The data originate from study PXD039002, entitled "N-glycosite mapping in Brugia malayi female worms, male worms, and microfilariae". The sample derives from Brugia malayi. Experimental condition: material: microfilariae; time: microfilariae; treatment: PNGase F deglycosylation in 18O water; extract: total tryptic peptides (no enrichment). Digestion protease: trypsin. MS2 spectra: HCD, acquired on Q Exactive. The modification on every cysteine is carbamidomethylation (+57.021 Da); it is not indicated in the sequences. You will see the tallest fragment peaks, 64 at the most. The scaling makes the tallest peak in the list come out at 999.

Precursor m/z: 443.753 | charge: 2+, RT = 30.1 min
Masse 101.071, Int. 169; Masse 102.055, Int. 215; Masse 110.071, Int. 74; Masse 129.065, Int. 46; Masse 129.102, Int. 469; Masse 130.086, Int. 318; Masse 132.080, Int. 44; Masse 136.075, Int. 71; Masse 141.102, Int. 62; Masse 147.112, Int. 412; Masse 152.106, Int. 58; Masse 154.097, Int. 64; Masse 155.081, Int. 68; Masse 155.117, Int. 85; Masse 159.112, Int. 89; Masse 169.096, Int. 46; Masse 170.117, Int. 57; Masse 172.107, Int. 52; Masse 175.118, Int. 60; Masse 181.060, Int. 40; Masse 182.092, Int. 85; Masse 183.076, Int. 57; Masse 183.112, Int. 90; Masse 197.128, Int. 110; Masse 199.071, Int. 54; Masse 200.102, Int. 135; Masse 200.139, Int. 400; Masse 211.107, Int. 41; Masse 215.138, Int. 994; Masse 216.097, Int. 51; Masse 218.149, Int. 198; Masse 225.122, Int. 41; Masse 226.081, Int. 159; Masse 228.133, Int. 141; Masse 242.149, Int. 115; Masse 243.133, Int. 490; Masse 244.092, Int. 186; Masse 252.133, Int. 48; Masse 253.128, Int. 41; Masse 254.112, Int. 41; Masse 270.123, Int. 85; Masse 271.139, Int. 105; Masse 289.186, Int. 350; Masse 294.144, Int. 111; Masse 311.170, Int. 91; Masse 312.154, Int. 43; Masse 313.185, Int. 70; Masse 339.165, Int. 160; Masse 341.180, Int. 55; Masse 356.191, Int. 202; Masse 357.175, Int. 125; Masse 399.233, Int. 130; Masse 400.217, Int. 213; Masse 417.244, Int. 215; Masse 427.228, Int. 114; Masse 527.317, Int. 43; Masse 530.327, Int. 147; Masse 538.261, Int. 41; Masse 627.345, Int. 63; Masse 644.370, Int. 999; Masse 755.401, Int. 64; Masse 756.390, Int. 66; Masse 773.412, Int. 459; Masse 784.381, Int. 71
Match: LENIQAAK
Reliability: 99%
Lower-ranked matches: none
Mods: none
Monoisotopic mass: 885.4920 Da
Intensity explained: 80%
Bonds covered: 7 of 7
Protein match: Fructose-bisphosphate aldolase (bma-aldo-1, A0A0H5S7G0)
Location: 318-325
Species: Brugia malayi
Neutral mass: 885.491 Da
Fragment annotation: Q immonium at 101.071, E immonium at 102.055, y1-18 at 129.102, y1-17 at 130.086, y1 at 147.112, QA-28 internal at 172.107, QA internal at 200.102, y2-18 at 200.139, a2 at 215.138, EN-28 internal at 216.097, y2 at 218.149, b2-18 at 225.122, EN-18 internal at 226.081, NI internal at 228.133, IQ internal at 242.149, b2 at 243.133, EN internal at 244.092, QAA internal at 271.139, y3 at 289.186, IQA internal at 313.185, b3-18 at 339.165, NIQ internal at 356.191, b3 at 357.175, y4-18 at 399.233, y4-17 at 400.217, y4 at 417.244, NIQA internal at 427.228, y5 at 530.327, y6-17 at 627.345, y6 at 644.370, y7-18 at 755.401, y7-17 at 756.390, y7 at 773.412